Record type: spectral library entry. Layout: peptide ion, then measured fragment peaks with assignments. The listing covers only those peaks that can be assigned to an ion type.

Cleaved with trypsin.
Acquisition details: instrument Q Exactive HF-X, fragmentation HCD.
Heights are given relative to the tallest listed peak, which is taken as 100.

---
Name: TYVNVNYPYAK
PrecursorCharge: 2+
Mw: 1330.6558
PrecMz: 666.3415
peak_mz: [129.104,130.088,136.078,147.115,186.126,201.125,207.116,214.122,218.153,235.111,237.126,265.121,478.273,641.337,755.384,854.451,968.495,1067.564]
i: [24,19,50,27,7,5,23,13,7,25,100,50,42,11,19,11,28,20]
assignment: ["y(1)-H2O","y(1)-NH3","Imm-Y","y(1)","int. VN-CO","y(2)-NH3","int. YA-CO","int. VN","y(2)","int. YA","a(2)","b(2)","y(4)","y(5)","y(6)","y(7)","y(8)","y(9)"]
Confidence: firm

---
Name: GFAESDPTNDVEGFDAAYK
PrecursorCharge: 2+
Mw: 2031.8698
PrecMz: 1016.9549
peak_mz: [120.083,129.104,130.088,136.078,147.114,173.094,177.104,201.090,205.100,216.101,276.138,288.122,310.180,314.101,332.113,348.158,377.187,381.218,403.151,405.182,428.182,452.256,474.206,492.214,527.254,567.285,589.229,607.244,656.297,713.837,771.376,805.344,900.423,999.491,1007.957,1008.446,1114.517,1228.561,1329.620,1408.651,1426.666,1541.693,1628.718]
i: [20,7,6,10,16,7,24,48,48,12,55,10,31,6,7,5,14,16,21,25,12,18,5,7,4,20,13,19,4,37,40,5,34,22,7,5,20,16,11,7,100,16,17]
assignment: ["Imm-F","y(1)-H2O","y(1)-NH3","Imm-Y","y(1)","int. AE-CO","a(2)","int. AE","b(2)","int. TN","b(3)","int. AES","y(2)","int. ESD-H2O","int. ESD","int. FAE","a(4)","y(3)","int. AESD","b(4)","int. DPTN","y(4)","b(5)-H2O","b(5)","int. PTNDV","y(5)","b(6)-H2O","b(6)","int. PTNDVE","y(13)(2+)","y(7)","b(8)","y(8)","y(9)","parent-H2O(2+)","parent-NH3(2+)","y(10)","y(11)","y(12)","y(13)-H2O","y(13)","y(14)","y(15)"]
Confidence: firm

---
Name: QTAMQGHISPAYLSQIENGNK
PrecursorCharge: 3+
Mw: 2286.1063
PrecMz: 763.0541
peak_mz: [101.073,129.104,136.078,147.114,185.095,201.126,216.101,230.116,318.182,332.163,368.668,432.229,468.727,552.773,561.270,634.307,667.353,674.355,736.326,737.315,757.046,785.390,802.415,850.398,889.448,937.431,1002.534,1105.523,1165.604,1268.593,1333.697,1420.721]
i: [19,25,91,13,19,30,17,21,32,14,24,22,31,30,40,19,14,46,15,13,16,14,25,14,100,27,39,43,16,23,20,15]
assignment: ["a(1)","y(1)-H2O","Imm-Y","y(1)","int. SP","int. IS","int. SQ","b(2)","y(3)","int. PAY","b(7)-H2O(2+)","y(4)","b(9)-H2O(2+)","b(11)-H2O(2+)","y(5)","b(12)-H2O(2+)","y(12)(2+)","y(6)","b(7)-H2O","b(7)-NH3","parent-H2O(3+)","y(7)-NH3","y(7)","b(8)-NH3","y(8)","b(9)-NH3","y(9)","b(11)-NH3","y(10)","b(12)-NH3","y(12)","y(13)"]
Confidence: firm